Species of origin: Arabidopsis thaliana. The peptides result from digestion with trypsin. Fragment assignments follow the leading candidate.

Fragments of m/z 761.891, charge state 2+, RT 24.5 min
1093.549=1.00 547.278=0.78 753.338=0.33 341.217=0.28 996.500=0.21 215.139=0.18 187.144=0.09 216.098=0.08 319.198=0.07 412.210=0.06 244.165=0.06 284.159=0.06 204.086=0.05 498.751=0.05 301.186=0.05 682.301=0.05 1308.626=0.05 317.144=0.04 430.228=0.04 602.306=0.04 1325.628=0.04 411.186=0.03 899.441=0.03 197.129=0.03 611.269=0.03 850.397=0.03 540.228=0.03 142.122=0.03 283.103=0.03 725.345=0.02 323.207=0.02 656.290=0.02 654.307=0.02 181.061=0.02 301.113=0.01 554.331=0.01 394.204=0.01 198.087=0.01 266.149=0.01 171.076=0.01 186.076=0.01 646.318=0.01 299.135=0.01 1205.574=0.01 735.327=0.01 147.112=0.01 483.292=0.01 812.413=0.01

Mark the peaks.
147.112: y1 +K, 244.165: y2 +P, 341.217: y3 +P, 483.292: y5 +AA, 554.331: y6 +A, 812.413: y8 +EE, 899.441: y9 +S, 996.500: y10 +P, 498.751: y10^2, 1093.549: y11 +P, 547.278: y11^2, 215.139: b2 +LT, 430.228: b4 +SQ, 323.207: y3-H2O, 602.306: y12-H2O^2, 197.129: b2-H2O, 284.159: b3-H2O, 187.144: a2, 198.087: internal-SQ-H2O, 216.098: internal-SQ, 266.149: internal-APP, 299.135: internal-TSQ-H2O, 317.144: internal-TSQ, 411.186: internal-PPSE, 540.228: internal-PPSEE, 611.269: internal-PPSEEA

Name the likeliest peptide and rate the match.
LTSQPPSEEAAAPPK, very strong

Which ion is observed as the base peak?
The signal at m/z 1093.549 is annotated y11: the last 11 residues (PPSEEAAAPPK), charge 1+.

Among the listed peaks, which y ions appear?
y1, y2, y3, y5, y6, y8, y9, y10 and y11.

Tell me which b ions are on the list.
b2 and b4.

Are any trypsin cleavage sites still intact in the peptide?
No, none.